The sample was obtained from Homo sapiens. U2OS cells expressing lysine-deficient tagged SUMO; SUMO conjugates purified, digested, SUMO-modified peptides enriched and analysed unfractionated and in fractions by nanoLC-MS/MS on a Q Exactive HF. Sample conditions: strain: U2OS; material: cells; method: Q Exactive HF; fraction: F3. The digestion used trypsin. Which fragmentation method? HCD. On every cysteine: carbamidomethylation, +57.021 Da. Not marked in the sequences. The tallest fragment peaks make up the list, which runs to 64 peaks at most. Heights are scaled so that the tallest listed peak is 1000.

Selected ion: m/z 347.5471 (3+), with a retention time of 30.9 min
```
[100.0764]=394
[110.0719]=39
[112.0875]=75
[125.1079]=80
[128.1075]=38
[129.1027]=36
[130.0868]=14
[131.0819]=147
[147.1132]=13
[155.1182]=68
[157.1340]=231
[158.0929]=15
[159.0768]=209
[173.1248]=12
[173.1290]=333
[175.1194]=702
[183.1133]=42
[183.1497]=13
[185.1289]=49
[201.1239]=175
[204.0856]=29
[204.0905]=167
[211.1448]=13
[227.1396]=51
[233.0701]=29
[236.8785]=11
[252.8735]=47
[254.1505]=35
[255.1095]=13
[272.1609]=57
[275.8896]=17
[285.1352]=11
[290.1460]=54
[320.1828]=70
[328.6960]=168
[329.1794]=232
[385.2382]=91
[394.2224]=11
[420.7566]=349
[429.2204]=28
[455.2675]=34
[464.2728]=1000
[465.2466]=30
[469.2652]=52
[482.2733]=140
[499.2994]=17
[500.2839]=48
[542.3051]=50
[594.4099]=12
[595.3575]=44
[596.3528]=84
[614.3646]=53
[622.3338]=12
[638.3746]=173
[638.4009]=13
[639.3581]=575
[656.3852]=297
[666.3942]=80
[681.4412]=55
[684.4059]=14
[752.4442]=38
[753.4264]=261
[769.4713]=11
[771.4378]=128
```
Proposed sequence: LSALPLRDR (prob. 99%)
Modified residues: none
Elemental formula: C45H81N15O13
Calculated mass: 1039.6138 Da
Bonds covered: 6 of 8
Source protein: Histone-lysine N-methyltransferase 2B (KMT2B, Q9UMN6)
Protein's organism: Homo sapiens
Neutral mass: 1039.619 Da
Peaks accounted for:
```
[100.0764]=394 = unknown
[110.0719]=39 = unknown
[112.0875]=75 = imm R-NH3
[125.1079]=80 = unknown
[128.1075]=38 = unknown
[129.1027]=36 = unknown
[130.0868]=14 = unknown
[131.0819]=147 = int SA-CO
[147.1132]=13 = unknown
[155.1182]=68 = unknown
[157.1340]=231 = int AL-CO
[158.0929]=15 = y1-NH3
[159.0768]=209 = int SA
[173.1248]=12 = unknown
[173.1290]=333 = a2
[175.1194]=702 = y1
[183.1133]=42 = b2-H2O
[183.1497]=13 = int LP-CO
[185.1289]=49 = int AL
[201.1239]=175 = b2
[204.0856]=29 = unknown
[204.0905]=167 = unknown
[211.1448]=13 = int LP
[227.1396]=51 = unknown
[233.0701]=29 = unknown
[236.8785]=11 = unknown
[252.8735]=47 = unknown
[254.1505]=35 = b3-H2O
[255.1095]=13 = unknown
[272.1609]=57 = b3
[275.8896]=17 = unknown
[285.1352]=11 = unknown
[290.1460]=54 = y2
[320.1828]=70 = y5-NH3++
[328.6960]=168 = y5++
[329.1794]=232 = unknown
[385.2382]=91 = unknown
[394.2224]=11 = unknown
[420.7566]=349 = y7++
[429.2204]=28 = y3-NH3
[455.2675]=34 = y8-H2O++
[464.2728]=1000 = y8++
[465.2466]=30 = unknown
[469.2652]=52 = unknown
[482.2733]=140 = int PLRD
[499.2994]=17 = unknown
[500.2839]=48 = unknown
[542.3051]=50 = y4-NH3
[594.4099]=12 = unknown
[595.3575]=44 = unknown
[596.3528]=84 = unknown
[614.3646]=53 = unknown
[622.3338]=12 = unknown
[638.3746]=173 = y5-H2O
[638.4009]=13 = unknown
[639.3581]=575 = y5-NH3
[656.3852]=297 = y5
[666.3942]=80 = unknown
[681.4412]=55 = unknown
[684.4059]=14 = unknown
[752.4442]=38 = y6-NH3
[753.4264]=261 = unknown
[769.4713]=11 = y6
[771.4378]=128 = unknown
```